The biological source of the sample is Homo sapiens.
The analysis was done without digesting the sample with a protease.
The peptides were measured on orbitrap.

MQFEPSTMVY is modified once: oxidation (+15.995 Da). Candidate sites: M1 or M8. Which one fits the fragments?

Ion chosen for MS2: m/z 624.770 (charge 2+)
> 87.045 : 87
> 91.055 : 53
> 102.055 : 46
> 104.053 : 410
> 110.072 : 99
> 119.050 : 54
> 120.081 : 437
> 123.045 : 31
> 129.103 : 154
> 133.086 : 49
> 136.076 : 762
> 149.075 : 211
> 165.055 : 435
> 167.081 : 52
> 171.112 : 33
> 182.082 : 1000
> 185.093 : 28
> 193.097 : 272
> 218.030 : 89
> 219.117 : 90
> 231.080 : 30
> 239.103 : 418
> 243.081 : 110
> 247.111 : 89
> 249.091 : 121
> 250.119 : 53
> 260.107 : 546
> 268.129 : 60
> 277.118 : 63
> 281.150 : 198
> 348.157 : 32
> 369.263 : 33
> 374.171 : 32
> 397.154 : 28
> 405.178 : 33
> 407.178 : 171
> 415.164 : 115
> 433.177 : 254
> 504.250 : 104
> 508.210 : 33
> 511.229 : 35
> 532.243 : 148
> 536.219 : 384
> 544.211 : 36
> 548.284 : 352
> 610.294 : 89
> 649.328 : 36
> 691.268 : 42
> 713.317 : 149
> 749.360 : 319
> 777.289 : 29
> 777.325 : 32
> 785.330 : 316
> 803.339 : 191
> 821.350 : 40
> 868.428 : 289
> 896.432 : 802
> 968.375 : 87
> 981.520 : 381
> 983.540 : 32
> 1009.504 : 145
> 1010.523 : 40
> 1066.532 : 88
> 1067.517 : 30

The peptide is MQFEPSTM[+15.9949]VY, with the modification on M8. When tested against b2+ at 260.107, b3+ at 407.178 and b4+ at 536.219, the placement at M8 holds and the placement at M1 does not.

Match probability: 0.99
Fragment ions: imm E (102.055); imm M (104.053); imm F (120.081); imm Y (136.076); internal-PS-H2O (167.081); y1+ (182.082); internal-PS (185.093); internal-M[+15.9949]V-CO (219.117); internal-TM[+15.9949]-H2O (231.080); b2-NH3+ (243.081); internal-M[+15.9949]V (247.111); internal-TM[+15.9949] (249.091); b2+ (260.107); internal-FE (277.118); y2+ (281.150); internal-TM[+15.9949]V (348.157); internal-FEP (374.171); internal-QFE (405.178); b3+ (407.178); internal-PSTM[+15.9949] (433.177); y4-H2O+ (511.229); internal-PSTM[+15.9949]V (532.243); b4+ (536.219); y6+ (713.317); b7-H2O+ (803.339); b7+ (821.350)